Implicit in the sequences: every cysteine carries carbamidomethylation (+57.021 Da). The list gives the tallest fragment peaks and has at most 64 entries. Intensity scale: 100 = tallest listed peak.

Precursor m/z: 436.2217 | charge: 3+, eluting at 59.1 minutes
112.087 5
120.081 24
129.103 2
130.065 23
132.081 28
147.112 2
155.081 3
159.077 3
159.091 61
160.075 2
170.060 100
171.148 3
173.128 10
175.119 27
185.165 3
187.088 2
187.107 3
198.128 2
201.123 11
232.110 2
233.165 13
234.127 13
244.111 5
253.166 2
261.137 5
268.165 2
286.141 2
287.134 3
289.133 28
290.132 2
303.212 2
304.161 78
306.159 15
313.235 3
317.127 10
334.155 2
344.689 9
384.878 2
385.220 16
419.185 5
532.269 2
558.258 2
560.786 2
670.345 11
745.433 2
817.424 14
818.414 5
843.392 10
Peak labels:
175.12	y1
304.16	y2
419.19	y3
344.69	y5 2+
560.79	y9 2+
334.16	b2
287.13	y2-NH3
558.26	y4-NH3
843.39	y7-NH3
306.16	a2
286.14	int. IGD
385.22	int. DIR
112.09	immonium R-NH3
120.08	immonium F
159.09	immonium W
Leading candidate: WFIGDIRDER
Chance of being right: 0.99
Modified residues: none | Monoisotopic mass: 1305.6466 Da | Precursor error: -2.5 ppm | Share of listed intensity explained: 45% | Measured neutral mass: 1305.643 Da | Order not shown by the fragments: I3-D5, I6-R7

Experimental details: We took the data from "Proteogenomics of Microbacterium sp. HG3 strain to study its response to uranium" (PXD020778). Source species: Microbacterium sp. The proteins were cleaved with trypsin. Acquired on Q Exactive HF.